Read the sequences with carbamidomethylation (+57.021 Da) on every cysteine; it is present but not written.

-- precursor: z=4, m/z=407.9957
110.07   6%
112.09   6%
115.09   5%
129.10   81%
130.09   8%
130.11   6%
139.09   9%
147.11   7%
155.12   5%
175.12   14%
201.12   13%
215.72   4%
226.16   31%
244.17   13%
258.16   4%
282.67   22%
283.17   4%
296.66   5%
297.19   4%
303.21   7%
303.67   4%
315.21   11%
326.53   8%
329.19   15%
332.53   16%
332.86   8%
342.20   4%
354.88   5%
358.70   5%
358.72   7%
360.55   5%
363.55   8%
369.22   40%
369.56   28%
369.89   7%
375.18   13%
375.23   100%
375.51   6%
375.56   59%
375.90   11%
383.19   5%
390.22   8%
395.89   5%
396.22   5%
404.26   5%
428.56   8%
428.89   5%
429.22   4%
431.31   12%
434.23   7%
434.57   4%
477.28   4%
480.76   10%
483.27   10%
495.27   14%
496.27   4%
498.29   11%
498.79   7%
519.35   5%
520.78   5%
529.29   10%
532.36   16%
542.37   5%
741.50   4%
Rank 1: not identified
Measured neutral mass: 1627.954 Da

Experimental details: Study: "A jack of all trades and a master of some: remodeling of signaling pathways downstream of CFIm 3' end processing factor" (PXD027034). organism=Homo sapiens. The sample: material: cultured cells (cell line). Measured on Q Exactive HF. The fragment scans are low resolution (about ±0.5 m/z).